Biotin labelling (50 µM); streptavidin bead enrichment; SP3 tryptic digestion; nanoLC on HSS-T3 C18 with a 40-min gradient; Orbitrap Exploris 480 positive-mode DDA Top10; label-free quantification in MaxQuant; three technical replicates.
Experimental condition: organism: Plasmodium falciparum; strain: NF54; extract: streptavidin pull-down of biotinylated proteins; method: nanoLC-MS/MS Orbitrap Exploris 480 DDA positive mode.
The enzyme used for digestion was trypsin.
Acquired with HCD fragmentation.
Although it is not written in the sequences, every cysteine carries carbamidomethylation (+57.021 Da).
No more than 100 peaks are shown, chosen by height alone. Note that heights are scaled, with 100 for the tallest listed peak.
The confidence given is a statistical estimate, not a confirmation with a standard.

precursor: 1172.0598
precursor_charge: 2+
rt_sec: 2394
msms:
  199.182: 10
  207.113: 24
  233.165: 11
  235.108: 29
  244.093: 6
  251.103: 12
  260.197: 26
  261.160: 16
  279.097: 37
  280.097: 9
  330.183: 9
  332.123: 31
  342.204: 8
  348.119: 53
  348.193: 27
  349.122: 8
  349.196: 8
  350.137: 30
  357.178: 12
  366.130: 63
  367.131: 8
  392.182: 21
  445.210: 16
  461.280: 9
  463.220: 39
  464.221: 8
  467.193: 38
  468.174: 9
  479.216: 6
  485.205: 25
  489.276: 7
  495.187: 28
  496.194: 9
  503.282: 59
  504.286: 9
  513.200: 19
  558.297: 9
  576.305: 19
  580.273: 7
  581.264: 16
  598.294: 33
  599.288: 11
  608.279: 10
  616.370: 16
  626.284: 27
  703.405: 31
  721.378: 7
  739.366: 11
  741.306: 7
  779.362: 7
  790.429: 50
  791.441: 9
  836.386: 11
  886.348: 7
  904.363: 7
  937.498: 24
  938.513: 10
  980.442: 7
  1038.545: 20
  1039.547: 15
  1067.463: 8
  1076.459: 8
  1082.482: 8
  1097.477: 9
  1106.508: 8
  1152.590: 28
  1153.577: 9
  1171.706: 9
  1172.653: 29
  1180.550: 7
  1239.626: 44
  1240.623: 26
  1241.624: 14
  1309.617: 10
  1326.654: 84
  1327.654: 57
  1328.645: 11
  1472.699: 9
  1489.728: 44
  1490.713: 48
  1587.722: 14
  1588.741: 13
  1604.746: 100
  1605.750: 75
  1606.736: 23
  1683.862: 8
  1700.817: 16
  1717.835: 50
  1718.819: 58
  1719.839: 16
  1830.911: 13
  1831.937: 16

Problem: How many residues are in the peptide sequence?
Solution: It has 20 residues.

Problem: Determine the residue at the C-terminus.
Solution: Lysine, i.e. K.

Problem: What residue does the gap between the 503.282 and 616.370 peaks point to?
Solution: The residue mass of leucine or isoleucine (L/I) is 113.084, which matches the gap of 113.088.

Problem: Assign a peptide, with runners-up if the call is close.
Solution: YDSFLLDYSSNTFSSINEIK
Probability correct: 99%
Other possibilities: none

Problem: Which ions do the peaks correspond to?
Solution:
y14	1604.75
y12	1326.65
y14 iso1	1605.75
b3	366.13
y4	503.28
y12 iso1	1327.65
b3-H2O	348.12
y15	1717.84
y7	790.43
y11	1239.63
y13	1489.73
internal DSFL	463.22
b2	279.10
y6	703.41
internal DSF-H2O	332.12
internal DSF	350.14
internal SF	235.11
b4-H2O	495.19
y10	1152.59
internal SFL	348.19
b5	626.28
y2	260.20
y11 iso1	1240.62
a4	485.21
y8	937.50
internal SF-CO	207.11
internal LDY	392.18
y9	1038.55
b4	513.20
internal FL	261.16
y5	616.37
y15-NH3	1700.82
y9 iso1	1039.55
y14-NH3	1587.72
y11 iso2	1241.62
y16	1830.91
a2	251.10
internal INE	357.18
internal FL-CO	233.17
b6	739.37
b7-H2O	836.39
y12-NH3	1309.62
b5-H2O	608.28
y13-NH3	1472.70
internal SFL-H2O	330.18
y4 iso1	504.29
b4-H2O iso1	496.19
internal LLD	342.20
b3-H2O iso1	349.12
internal SFL iso1	349.20
internal DSFL iso1	464.22
b3 iso1	367.13
internal LDYS	479.22
internal NE	244.09

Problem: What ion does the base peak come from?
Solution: mz=1604.746; ion=y14; description=the last 14 residues (DYSSNTFSSINEIK), charge 1+

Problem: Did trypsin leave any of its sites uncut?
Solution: Missed cleavages: none.